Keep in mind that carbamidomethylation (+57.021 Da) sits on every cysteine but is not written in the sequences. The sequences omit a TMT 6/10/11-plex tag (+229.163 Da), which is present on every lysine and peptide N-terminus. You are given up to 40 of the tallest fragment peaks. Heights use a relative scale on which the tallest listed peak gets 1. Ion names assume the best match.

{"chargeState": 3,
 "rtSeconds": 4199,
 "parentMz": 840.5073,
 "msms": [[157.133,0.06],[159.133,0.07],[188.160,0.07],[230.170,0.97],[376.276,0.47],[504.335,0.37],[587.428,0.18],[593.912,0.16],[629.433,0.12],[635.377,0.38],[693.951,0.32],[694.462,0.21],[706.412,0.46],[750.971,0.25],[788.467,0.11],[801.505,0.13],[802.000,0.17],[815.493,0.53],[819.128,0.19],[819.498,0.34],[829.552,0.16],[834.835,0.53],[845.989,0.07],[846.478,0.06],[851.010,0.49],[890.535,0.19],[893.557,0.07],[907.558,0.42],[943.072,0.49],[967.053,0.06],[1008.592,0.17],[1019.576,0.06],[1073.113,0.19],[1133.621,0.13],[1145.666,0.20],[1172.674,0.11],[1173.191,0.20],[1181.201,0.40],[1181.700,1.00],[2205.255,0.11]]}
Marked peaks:
376.276,y1
504.335,y2
635.377,y3
706.412,y4
819.498,y5
890.535,y6
1019.576,y7
1133.621,y8
845.989,y11^2
967.053,y13^2
587.428,b1
829.552,b3
593.912,b4^2
629.433,b5^2
693.951,b6^2
750.971,b7^2
815.493,b8^2
851.010,b9^2
907.558,b10^2
943.072,b11^2
1008.592,b12^2
834.835,prec-NH3^3
230.170,intact tag
Suggested sequence: KLEKAENEALAMQK
ID confidence: 0.99
Modified residues: only the fixed ones
Calculated mass: 2518.4964 Da
Mass error: +1.4 ppm
Share of listed intensity explained: 69%
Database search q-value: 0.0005
Protein match: B-cell receptor-associated protein 31 (Bcap31, Q61335)
Taxon: Mus musculus
Order taken from the database: L2-E3

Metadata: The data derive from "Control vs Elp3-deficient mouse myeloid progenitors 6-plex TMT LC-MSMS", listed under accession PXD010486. Sample: Mus musculus. FACS-sorted Lin- Sca1- Kit+ cells; RIPA lysis, methanol-chloroform precipitation, TCEP/iodoacetamide, trypsin; TMT 6-plex labelling, offline C18 reversed-phase fractionation into 10 pools; nanoLC C18, Q Exactive Plus, top-20 DDA HCD. Sample details: material: bone marrow myeloid progenitor cells (Lineage- Sca1- Kit+); genotypes mixed: control (Elp3 floxed) and Elp3-deficient (Elp3 floxed vav-iCre), 3 each. Proteins were cut into peptides with trypsin.